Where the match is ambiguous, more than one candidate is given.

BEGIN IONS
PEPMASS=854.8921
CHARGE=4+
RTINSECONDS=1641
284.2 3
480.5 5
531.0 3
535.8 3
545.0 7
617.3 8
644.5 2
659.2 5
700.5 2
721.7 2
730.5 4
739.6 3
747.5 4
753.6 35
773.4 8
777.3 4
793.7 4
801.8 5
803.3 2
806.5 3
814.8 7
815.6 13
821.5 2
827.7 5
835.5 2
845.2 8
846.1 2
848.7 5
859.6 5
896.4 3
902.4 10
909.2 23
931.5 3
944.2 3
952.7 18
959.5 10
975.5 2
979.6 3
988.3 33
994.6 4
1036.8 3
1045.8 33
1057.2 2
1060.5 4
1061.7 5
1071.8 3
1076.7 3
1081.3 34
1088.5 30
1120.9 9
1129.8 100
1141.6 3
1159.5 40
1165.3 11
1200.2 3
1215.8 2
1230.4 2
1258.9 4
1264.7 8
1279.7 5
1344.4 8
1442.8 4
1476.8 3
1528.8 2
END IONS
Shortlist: {"LDRDGSEEGEAPADASPSRPDFEEEIGKQER": "99%"}
Calculated monoisotopic mass: 3415.5400 Da
Intensity explained: 76%
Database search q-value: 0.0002
Observed mass: 3415.539 Da
Order not shown by the fragments: L1-S6, P17-R19, P20-D21, F22-E24, G27-R31
Matched peaks: y(5) (617.3), y(6) (730.5), y(7) (859.6), y(10) (1264.7), y(12) (1476.8), y(15)(2+) (909.2), y(16)(2+) (952.7), y(17)(2+) (988.3), y(18)(2+) (1045.8), y(19)(2+) (1081.3), y(20)(2+) (1129.8), y(20)(3+) (753.6), y(21)(2+) (1165.3), b(6) (644.5), b(7) (773.4), b(8) (902.4), b(9) (959.5), b(10) (1088.5), b(10)(2+) (545.0), b(11) (1159.5), b(14) (1442.8), b(24)(2+) (1279.7), b(25)(2+) (1344.4), a(9) (931.5), a(10) (1060.5), y(20)-18(2+) or y(20)-17(2+) (1120.9)

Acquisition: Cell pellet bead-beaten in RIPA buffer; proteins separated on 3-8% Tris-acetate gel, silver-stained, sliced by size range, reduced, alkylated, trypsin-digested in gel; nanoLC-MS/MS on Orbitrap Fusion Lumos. Experimental condition: run type: fraction series; organism: Candidatus Nanohaloarchaeum antarcticus with Halorubrum lacusprofundi (enrichment co-culture); material: cells (whole cell protein extract); extract: SDS-PAGE gel slice, in-gel trypsin digest; fraction: gel slice 95-175 kDa. Peptides were generated by digestion with trypsin. Spectra were acquired on Orbitrap Fusion Lumos. The fragment scans are low resolution (about ±0.5 m/z).